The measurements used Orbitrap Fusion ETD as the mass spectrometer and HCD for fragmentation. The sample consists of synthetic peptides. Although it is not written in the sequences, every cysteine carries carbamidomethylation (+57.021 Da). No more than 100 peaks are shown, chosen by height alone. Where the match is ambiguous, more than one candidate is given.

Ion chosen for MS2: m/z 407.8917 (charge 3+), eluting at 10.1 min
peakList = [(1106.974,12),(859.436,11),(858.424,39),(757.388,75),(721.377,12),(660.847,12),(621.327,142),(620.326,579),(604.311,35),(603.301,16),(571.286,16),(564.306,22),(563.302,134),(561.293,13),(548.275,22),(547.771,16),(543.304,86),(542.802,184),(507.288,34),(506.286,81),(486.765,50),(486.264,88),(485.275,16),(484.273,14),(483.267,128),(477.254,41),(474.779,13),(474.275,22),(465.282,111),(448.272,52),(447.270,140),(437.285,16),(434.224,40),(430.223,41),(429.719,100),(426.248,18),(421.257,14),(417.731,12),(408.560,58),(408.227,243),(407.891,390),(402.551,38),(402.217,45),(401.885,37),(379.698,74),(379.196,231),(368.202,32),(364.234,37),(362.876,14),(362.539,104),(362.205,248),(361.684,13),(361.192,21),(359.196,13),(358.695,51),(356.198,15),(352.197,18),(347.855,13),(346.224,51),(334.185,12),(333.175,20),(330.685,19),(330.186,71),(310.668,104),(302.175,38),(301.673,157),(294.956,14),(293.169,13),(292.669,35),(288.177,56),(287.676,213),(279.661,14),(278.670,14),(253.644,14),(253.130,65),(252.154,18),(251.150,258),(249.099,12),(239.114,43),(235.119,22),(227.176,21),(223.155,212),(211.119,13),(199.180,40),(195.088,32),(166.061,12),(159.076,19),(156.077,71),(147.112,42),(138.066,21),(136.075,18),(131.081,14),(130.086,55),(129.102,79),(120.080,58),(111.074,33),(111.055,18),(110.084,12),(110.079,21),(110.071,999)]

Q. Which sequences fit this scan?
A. HLLTHGGPRPH
Est. probability: 99%

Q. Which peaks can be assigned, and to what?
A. 110.071: immonium H | 138.066: y_1-H2O | 156.077: y_1 | 195.088: internal HG | 199.180: internal LL-CO | 211.119: internal TH-CO | 223.155: a_2 | 227.176: internal LL | 235.119: y_2-H2O | 239.114: internal TH | 251.150: b_2 | 252.154: b_2 13C | 253.130: y_2 | 253.644: y_4 2+ | 292.669: b_5-H2O 2+ | 293.169: b_5-H2O 2+ 13C | 301.673: b_5 2+ | 302.175: b_5 2+ 13C | 310.668: y_6 2+ | 330.186: b_6 2+ | 330.685: b_6 2+ 13C | 334.185: internal LTH-H2O | 346.224: b_3-H2O | 352.197: internal LTH | 358.695: b_7 2+ | 359.196: b_7 2+ 13C | 362.205: y_10 3+ | 362.539: y_10 3+ 13C | 362.876: y_10 3+ 13C2 | 364.234: b_3 | 368.202: internal GGPR | 379.196: y_7 2+ | 379.698: y_7 2+ 13C | 401.885: precursor-H2O 3+ | 402.217: precursor-NH3 3+ | 402.551: precursor-NH3 3+ 13C | 407.891: precursor 3+ | 408.227: precursor 3+ 13C | 408.560: precursor 3+ 13C2 | 429.719: y_8 2+ | 430.223: y_8 2+ 13C | 437.285: a_4 | 447.270: b_4-H2O | 448.272: b_4-H2O 13C | 465.282: b_4 | 477.254: y_9-H2O 2+ | 485.275: b_9 2+ | 486.264: y_9 2+ | 486.765: y_9 2+ 13C | 506.286: y_4 | 507.288: y_4 13C | 542.802: y_10 2+ | 543.304: y_10 2+ 13C | 563.302: y_5 | 564.306: y_5 13C | 603.301: y_6-NH3 | 620.326: y_6 | 621.327: y_6 13C | 757.388: y_7 | 858.424: y_8 | 859.436: y_8 13C